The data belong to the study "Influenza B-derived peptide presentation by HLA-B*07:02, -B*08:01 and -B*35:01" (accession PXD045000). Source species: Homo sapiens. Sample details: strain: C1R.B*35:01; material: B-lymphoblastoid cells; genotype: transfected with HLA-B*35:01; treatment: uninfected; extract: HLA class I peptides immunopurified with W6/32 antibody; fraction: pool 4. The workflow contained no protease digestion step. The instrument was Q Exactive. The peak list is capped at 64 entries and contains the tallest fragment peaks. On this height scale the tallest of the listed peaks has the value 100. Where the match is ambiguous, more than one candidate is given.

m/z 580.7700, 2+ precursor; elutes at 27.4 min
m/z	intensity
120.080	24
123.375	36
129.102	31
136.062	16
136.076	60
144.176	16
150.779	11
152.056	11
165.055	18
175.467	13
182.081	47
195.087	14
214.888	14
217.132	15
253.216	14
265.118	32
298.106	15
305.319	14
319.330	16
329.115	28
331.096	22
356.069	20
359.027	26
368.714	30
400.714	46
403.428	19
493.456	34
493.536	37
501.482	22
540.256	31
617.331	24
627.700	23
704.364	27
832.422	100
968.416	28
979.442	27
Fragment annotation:
y1+ 182.081
y2+ 329.115
b5+ 617.331
b6+ 704.364
b7+ 832.422
b8+ 979.442
y2-CH4SO+ 265.118
imm(Y) 136.076
Top candidate: KPVEYSQM[Oxidation]Y - high, 99%
Modified residues: oxidation on M8
Monoisotopic mass: 1159.5220 Da
Error: +3.0 ppm
Bonds covered: 4 of 8
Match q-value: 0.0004
Protein: tRNA selenocysteine 1-associated protein 1 (TRNAU1AP, Q9NX07)
Protein positions: 181-189
Stretches of unproven order: K1-Y5